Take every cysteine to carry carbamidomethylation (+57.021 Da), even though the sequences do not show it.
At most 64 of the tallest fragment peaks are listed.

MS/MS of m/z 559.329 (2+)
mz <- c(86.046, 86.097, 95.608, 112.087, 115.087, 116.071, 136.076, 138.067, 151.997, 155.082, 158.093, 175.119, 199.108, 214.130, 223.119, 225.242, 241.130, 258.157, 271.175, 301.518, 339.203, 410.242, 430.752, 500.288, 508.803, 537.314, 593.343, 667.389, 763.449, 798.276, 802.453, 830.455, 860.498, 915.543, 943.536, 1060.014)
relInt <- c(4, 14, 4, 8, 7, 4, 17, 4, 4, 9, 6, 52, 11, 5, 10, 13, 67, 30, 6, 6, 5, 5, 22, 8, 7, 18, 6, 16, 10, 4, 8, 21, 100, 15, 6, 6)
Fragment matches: y1 +R 175.119, y5 593.343, y7 +GL 763.449, y8 +P 860.498, y8(2+) 430.752, y9(2+) +R 508.803, b2 +TR 258.157, b7 667.389, b8 +Y 830.455, b9 +L 943.536, y1-NH3 158.093, y2-NH3 271.175, y9-NH3(2+) 500.288, b2-NH3 241.130, a8 802.453, a9 915.543, int. PG 155.082, int. PGLA 339.203, int. PGLAA 410.242, L/I immonium 86.097, R-NH3 immonium 112.087, Y immonium 136.076
Putative IDs:
#1 TRPGLAAYLR (99%)
Mods: none
Elemental formula: C50H84N16O13
Calculated mass: 1116.6404 Da
Explained intensity: 81%
Bond coverage: 7 of 9
Neutral mass: 1116.643 Da
Order not shown by the fragments: G4-L5

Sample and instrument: Derived from Streptomyces peucetius subsp. caesius. Protease for the digest: trypsin. Instrument = Q Exactive HF; fragmentation = HCD.